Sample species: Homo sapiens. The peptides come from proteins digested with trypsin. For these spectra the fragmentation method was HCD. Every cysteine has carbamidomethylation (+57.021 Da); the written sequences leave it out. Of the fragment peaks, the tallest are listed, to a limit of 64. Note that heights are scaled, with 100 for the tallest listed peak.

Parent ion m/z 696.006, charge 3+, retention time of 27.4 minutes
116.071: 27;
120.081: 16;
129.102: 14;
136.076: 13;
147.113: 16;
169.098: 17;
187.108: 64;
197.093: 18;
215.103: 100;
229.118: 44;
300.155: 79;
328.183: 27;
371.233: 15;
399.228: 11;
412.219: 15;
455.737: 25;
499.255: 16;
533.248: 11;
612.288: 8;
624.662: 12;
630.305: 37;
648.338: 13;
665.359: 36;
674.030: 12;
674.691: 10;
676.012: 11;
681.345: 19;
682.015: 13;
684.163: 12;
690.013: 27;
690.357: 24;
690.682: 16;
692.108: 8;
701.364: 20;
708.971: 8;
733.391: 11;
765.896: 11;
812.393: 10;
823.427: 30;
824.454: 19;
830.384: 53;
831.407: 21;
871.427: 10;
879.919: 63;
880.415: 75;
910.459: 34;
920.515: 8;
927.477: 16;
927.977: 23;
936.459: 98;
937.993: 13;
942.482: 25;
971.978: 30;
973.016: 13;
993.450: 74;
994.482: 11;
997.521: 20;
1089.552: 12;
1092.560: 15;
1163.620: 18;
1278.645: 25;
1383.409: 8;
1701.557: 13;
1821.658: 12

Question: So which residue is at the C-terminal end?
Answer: K, lysine.

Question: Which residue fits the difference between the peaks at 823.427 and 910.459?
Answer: Observed difference: 87.032. Matching residue: serine (S). Residue mass: 87.032.

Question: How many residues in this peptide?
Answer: 19 residues in total.

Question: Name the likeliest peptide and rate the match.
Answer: (ac)-TALVERDDFSSGTSSRSTK [99%]

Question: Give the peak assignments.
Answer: 116.071 a1, 120.081 immonium F, 129.102 y1-H2O, 147.113 y1, 187.108 a2, 197.093 b2-H2O, 215.103 b2, 229.118 internal VE, 328.183 b3, 412.219 y8++, 455.737 y9++, 499.255 y10++, 630.305 y12++, 648.338 y6-NH3, 665.359 y6, 690.013 p-H2O+++, 823.427 y8, 830.384 y15++, 879.919 y16++, 880.415 y16++ M+1, 910.459 y9, 936.459 y17++, 971.978 y18++

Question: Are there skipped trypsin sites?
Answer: Cleavage did not occur after R6 and R16; the total is 2.